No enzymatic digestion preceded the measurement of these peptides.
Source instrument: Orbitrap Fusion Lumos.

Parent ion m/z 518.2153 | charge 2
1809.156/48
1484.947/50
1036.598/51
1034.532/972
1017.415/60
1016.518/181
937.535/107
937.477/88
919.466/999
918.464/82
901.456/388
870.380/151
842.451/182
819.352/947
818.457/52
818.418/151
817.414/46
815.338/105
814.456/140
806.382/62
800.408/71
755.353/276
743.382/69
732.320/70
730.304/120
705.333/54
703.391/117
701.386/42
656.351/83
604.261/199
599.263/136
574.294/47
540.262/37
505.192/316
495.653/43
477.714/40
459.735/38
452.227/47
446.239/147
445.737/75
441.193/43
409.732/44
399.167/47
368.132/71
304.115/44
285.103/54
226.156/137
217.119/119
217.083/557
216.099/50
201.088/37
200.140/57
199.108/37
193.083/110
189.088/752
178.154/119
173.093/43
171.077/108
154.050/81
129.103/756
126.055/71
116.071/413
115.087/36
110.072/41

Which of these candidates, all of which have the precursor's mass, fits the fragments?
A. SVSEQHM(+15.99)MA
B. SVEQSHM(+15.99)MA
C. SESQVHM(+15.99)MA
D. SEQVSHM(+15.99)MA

Candidate C. b and y ions that find a matching peak: 3 for A, 3 for B, 8 for C and 5 for D.

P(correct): 95%
Peak annotations:
y3 368.13
y4 505.19
y5 604.26
y6 732.32
y7 819.35
b2 217.08
b3 304.12
b7 815.34
y4-CH4SO 441.19
y5-CH4SO 540.26
y7-CH4SO 755.35
b7-H2O^2+ 399.17
a2 189.09
internal SQVH 452.23
imm H 110.07